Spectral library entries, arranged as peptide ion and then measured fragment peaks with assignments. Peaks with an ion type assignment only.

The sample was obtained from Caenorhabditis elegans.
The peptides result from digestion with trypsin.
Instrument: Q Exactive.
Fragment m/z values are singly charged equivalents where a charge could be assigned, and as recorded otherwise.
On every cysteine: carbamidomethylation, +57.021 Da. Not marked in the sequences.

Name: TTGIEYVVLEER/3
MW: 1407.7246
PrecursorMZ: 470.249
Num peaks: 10
158.091 5 y1-NH3+
175.119 28 y1+
243.134 7 IE internal
265.118 6 EY-CO internal
293.113 9 EY internal
304.161 53 y2+
433.204 35 y3+
502.247 6 b5+
546.288 100 y4+
645.355 82 y5+
Conf.: near certain

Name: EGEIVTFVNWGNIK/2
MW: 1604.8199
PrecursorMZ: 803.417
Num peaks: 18
147.112 4 y1+
159.092 4 imm(W)
169.060 7 b2-H2O+
183.113 8 VT-H2O internal
187.071 10 b2+
201.124 4 VT internal
298.104 32 b3-H2O+
316.113 62 b3+
401.202 4 a4+
411.185 8 b4-H2O+
429.197 5 b4+
431.263 24 y4+
617.341 8 y5+
731.383 23 y6+
830.450 26 y7+
977.517 33 y8+
1078.567 100 y9+
1177.637 41 y10+
Conf.: near certain

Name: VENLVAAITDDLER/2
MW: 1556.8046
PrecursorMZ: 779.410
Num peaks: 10
175.119 8 y1+
201.122 10 a2+
343.162 48 b3+
428.252 8 a4+
456.243 8 b4+
532.271 7 y4+
861.428 12 y7+
932.475 33 y8+
1003.507 100 y9+
1102.584 37 y10+
Conf.: near certain